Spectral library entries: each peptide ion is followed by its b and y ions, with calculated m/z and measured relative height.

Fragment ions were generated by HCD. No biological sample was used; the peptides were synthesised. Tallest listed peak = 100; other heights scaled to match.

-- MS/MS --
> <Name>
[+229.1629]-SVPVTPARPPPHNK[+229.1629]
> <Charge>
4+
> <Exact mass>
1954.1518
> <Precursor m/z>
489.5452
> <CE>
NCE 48
#1 314.1924 = 4 "y3++"
#2 317.2022 = 29 "b1"
#3 362.7188 = 2 "y4++"
#4 376.2757 = 11 "y1"
#5 411.2452 = 5 "y5++"
#6 416.2707 = 100 "b2"
#7 459.7716 = 2 "y6++"
#8 490.3187 = 18 "y2"
#9 513.3234 = 3 "b3"
#10 519.3189 = 17 "b8++"
#11 567.8453 = 3 "b9++"
#12 612.3918 = 15 "b4"
#13 621.8671 = 3 "y9++"
#14 627.3776 = 5 "y3"
#15 672.3909 = 1 "y10++"
#16 713.4395 = 3 "b5"
#17 724.4304 = 5 "y4"
#18 821.4831 = 3 "y5"
#19 918.5359 = 2 "y6"

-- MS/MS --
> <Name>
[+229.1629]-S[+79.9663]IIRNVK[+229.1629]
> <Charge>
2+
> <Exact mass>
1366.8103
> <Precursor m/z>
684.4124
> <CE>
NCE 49
#1 373.2477 = 3 "y4++"
#2 376.2757 = 100 "y1"
#3 397.1686 = 5 "b1"
#4 429.7898 = 2 "y5++"
#5 475.3441 = 38 "y2"
#6 486.3318 = 6 "y6++"
#7 589.3871 = 47 "y3"
#8 745.4882 = 4 "y4"
#9 858.5723 = 4 "y5"

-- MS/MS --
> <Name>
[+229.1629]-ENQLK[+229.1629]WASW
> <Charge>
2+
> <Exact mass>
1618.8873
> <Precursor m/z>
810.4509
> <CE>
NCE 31
#1 205.0972 = 5 "y1"
#2 292.1292 = 7 "y2"
#3 359.2128 = 25 "b1"
#4 473.2557 = 15 "b2"
#5 536.3318 = 67 "b5++"
#6 574.3267 = 4 "y7++"
#7 601.3143 = 30 "b3"
#8 629.3714 = 75 "b6++"
#9 664.8900 = 100 "b7++"
#10 708.4060 = 73 "b8++"
#11 714.3984 = 30 "b4"
#12 906.5035 = 25 "y5"
#13 1019.5876 = 14 "y6"
#14 1071.6562 = 13 "b5"
#15 1147.6461 = 9 "y7"
#16 1257.7356 = 4 "b6"
#17 1261.6891 = 26 "y8"